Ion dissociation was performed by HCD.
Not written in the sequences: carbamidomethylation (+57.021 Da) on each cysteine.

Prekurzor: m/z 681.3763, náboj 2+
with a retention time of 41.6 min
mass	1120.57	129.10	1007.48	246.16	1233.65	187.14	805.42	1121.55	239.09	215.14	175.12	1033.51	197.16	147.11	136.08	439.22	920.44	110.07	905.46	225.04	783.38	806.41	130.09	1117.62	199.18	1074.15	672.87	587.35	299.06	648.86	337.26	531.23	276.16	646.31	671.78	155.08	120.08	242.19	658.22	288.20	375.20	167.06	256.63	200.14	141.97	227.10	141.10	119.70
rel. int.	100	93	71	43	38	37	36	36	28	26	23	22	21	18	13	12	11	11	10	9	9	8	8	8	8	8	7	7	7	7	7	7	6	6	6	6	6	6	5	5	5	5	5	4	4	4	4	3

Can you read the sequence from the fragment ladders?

Precursor (2+) at m/z 681.3763: neutral mass 1360.738 Da.

Start at 19.018 (water plus a proton) and follow the y series from the C-terminus:
y1 175.12: +156.10 = R
y2 246.16: +71.04 = A
y3 375.20: +129.04 = E
y5 587.35: +212.15 = a gap consistent with L/I + V
y7 805.42: +218.07 = a gap consistent with A + M(+15.99), or M + S
y8 920.44: +115.02 = D
y9 1007.48: +87.04 = S
y10 1120.57: +113.09 = L/I
y11 1233.65: +113.08 = L/I
Remainder from the last y ion to MH+: 128.10 = K

What the steps support is KLLSD(218.07 Da)(212.15 Da)EAR; they leave the rest open. L = Leu or Ile.

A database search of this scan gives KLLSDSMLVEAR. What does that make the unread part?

The gap of 218.07 is SM, calculated 218.073.
The gap of 212.15 is LV, calculated 212.152.
Total: 1360.738 Da calculated, 1360.738 Da from the precursor.

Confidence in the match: very strong, 99%
Interpreted peaks: y1 (175.12), y2 (246.16), y3 (375.20), y5 (587.35), y7 (805.42), y8 (920.44), y9 (1007.48), y10 (1120.57), y11 (1233.65), b2 (242.19), b3-H2O (337.26), precursor-NH3(2+) (672.87)